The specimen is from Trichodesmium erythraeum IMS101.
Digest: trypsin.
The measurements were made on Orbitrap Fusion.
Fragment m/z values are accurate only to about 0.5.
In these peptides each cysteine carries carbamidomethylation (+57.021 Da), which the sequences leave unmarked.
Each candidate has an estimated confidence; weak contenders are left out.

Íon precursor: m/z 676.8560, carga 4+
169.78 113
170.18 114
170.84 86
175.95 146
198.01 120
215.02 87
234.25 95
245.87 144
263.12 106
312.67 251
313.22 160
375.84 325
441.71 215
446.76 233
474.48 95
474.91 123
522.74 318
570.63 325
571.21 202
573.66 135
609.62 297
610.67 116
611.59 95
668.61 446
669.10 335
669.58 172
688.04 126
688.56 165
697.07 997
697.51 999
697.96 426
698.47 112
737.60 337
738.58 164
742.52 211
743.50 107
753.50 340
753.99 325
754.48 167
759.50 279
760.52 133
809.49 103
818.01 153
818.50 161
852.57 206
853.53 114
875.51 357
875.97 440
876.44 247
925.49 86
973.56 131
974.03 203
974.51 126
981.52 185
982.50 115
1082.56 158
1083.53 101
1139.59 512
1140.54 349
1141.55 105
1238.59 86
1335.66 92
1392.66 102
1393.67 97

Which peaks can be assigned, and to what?
mz,ion
474.48,b4
522.74,y4
570.63,y10^2
573.66,b5
609.62,y5
610.67,y5 iso1
668.61,y12^2
697.07,y13^2
737.60,y6
738.58,y6 iso1
742.52,b7-NH3
743.50,b7-NH3 iso1
753.50,y14^2
759.50,b7
760.52,b7 iso1
818.01,y15^2
852.57,y7
853.53,y7 iso1
875.51,y16^2
973.56,y18^2
981.52,y8
982.50,y8 iso1
1082.56,y9
1083.53,y9 iso1
1139.59,y10
1140.54,y10 iso1
1238.59,y11
1335.66,y12

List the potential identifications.
IFNVVGEPVDELGPVGTEDKSPIHR
Probability correct: 99%
Also possible: -

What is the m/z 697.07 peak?
m/z 697.07 is identified as y13^2, representing the last 13 residues (GPVGTEDKSPIHR), charge 2+.

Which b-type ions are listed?
b4, b5 and b7.

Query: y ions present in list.
y4, y5, y6, y7, y8, y9, y10, y11, y12, y13, y14, y15, y16 and y18.